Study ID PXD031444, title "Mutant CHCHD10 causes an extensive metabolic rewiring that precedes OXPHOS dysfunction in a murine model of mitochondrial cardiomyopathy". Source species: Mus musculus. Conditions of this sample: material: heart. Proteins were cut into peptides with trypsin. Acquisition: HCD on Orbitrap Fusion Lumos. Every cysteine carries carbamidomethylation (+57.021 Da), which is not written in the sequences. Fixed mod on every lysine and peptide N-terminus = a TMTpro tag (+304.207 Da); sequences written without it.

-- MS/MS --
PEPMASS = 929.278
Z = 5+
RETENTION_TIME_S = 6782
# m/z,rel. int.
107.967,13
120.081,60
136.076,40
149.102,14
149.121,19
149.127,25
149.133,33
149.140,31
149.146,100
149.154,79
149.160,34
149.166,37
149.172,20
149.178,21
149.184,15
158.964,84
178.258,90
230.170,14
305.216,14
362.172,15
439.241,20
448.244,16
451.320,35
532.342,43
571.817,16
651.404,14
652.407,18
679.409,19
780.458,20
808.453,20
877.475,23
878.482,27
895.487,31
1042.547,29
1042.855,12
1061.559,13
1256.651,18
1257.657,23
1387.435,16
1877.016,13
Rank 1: NIFESFVDYVAVEQLDGDNKYDAGEHGLQEAEK (90%)
Modifications: only the fixed ones | Formula: C188[13C]21H316N44[15N]6O68 | Theoretical neutral mass: 4641.3333 Da | Cleavages seen: 8 of 32 | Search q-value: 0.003 | Source protein: Ubiquitin carboxyl-terminal hydrolase 7 (Usp7, Q6A4J8) | Protein's organism: Mus musculus | Measured neutral mass: 4641.354 Da
Peak assignments:
120.081 → immonium F
136.076 → immonium Y
305.216 → cleaved tag
362.172 → internal-FVD
451.320 → y1
532.342 → b2
651.404 → y3
679.409 → b3
780.458 → a4
808.453 → b4
877.475 → b5-H2O
895.487 → b5
1042.547 → b6
1256.651 → b8
1257.657 → b8 isotope